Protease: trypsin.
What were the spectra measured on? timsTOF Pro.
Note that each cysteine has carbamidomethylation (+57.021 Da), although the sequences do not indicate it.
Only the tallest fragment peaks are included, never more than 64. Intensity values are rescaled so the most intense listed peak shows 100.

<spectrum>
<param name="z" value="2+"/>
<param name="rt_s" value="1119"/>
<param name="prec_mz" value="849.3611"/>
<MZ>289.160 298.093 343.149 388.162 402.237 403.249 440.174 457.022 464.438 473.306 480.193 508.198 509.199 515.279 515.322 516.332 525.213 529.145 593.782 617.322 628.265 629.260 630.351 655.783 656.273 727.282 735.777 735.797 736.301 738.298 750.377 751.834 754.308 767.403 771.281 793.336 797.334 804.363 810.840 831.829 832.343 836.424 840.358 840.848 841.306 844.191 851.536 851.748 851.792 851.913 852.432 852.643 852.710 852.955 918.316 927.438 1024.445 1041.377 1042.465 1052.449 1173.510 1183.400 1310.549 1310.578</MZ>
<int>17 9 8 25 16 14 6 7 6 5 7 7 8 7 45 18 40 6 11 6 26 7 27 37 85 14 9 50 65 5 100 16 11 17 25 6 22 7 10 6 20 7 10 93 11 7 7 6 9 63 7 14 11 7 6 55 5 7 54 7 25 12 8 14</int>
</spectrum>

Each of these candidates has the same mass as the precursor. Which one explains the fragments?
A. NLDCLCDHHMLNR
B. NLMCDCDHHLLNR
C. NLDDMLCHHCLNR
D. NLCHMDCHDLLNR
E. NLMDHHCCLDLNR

Option D. Matched b and y ions: 2 for A, 4 for B, 2 for C, 13 for D and 3 for E.

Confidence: 0.99
Peaks accounted for:
289.160: y2
298.093: internal CH
388.162: b3
402.237: y3
508.198: b4-17
515.322: y4
525.213: b4
630.351: y5
655.783: y10^2
727.282: y11-17^2
735.797: y11^2
736.301: y11^2 isotope
750.377: y6-17
767.403: y6
771.281: b6
840.358: prec-18^2
840.848: prec-17^2
927.438: y7
1024.445: y8-18
1042.465: y8
1173.510: y9
1183.400: b9
1310.578: y10